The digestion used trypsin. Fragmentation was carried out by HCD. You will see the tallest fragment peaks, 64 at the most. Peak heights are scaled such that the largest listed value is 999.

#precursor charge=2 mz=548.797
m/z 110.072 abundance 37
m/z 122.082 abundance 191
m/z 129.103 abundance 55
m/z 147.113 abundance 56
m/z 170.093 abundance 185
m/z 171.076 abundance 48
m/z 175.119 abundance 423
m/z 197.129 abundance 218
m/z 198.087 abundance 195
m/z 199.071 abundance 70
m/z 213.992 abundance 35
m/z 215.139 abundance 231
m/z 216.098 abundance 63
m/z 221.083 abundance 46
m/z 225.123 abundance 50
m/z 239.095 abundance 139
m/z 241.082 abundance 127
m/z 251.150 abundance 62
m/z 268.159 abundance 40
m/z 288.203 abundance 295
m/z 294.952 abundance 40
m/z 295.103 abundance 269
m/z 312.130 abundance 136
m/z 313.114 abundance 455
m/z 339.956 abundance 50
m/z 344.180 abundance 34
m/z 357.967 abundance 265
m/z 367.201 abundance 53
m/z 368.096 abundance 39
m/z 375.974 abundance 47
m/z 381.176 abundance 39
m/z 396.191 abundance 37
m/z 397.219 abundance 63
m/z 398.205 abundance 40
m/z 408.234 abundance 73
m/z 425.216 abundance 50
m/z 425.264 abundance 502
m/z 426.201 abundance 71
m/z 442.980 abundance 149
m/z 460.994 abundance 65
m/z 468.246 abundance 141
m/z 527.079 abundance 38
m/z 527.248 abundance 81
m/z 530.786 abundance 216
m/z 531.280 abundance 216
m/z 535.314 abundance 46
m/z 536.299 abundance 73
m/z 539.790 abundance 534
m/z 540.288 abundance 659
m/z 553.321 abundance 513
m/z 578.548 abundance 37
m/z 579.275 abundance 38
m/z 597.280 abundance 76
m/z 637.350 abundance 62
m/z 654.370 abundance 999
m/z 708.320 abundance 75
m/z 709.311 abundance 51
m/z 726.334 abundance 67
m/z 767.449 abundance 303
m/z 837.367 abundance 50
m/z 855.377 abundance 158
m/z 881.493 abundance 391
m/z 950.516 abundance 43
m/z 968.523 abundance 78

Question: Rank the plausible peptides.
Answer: QSNLTQHLR (confident, 99%)

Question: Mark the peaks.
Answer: [(175.119, "y1"), (288.203, "y2"), (425.264, "y3"), (553.321, "y4"), (654.370, "y5"), (767.449, "y6"), (881.493, "y7"), (968.523, "y8"), (216.098, "b2"), (408.234, "y3-NH3"), (536.299, "y4-NH3"), (950.516, "y8-H2O"), (198.087, "b2-H2O"), (199.071, "b2-NH3"), (312.130, "b3-H2O"), (313.114, "b3-NH3"), (425.216, "b4-H2O"), (426.201, "b4-NH3"), (527.248, "b5-NH3"), (396.191, "b7-H2O^2+"), (539.790, "precursor-H2O^2+"), (540.288, "precursor-NH3^2+"), (197.129, "int. LT-H2O"), (215.139, "int. LT"), (251.150, "int. HL"), (110.072, "H immonium")]

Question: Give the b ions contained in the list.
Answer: b2.